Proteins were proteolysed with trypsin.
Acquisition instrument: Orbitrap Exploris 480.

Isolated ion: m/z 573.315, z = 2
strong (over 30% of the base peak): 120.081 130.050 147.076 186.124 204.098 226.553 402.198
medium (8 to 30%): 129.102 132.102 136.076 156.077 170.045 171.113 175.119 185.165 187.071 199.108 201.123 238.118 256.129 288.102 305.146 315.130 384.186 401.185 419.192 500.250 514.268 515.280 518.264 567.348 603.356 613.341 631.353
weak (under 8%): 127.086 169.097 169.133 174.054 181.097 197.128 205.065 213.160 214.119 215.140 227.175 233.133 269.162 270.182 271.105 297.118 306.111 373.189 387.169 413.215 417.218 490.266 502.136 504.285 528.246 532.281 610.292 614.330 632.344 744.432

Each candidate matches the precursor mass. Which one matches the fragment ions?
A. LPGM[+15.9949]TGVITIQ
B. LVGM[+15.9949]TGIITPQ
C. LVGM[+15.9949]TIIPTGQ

Pick C, LVGM[+15.9949]TIIPTGQ.

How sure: 99%
Peaks accounted for:
  130.05 y1-NH3
  147.08 y1
  171.11 int. PT-CO
  181.10 int. PT-H2O
  185.17 a2
  187.07 y2-NH3
  197.13 int. TI-H2O
  199.11 int. PT
  204.10 y2
  205.07 int. GM[+15.9949]
  213.16 b2
  215.14 int. TI
  227.18 int. II
  238.12 int. PTG-H2O
  256.13 int. PTG
  270.18 b3
  288.10 int. GM[+15.9949]T-H2O
  305.15 y3
  306.11 int. GM[+15.9949]T
  384.19 y4-H2O
  402.20 y4
  417.22 b4
  419.19 int. GM[+15.9949]TI
  490.27 a5
  500.25 b5-H2O
  515.28 y5
  518.26 b5
  567.35 b6-CH4SO
  603.36 a6
  613.34 b6-H2O
  631.35 b6
  744.43 b7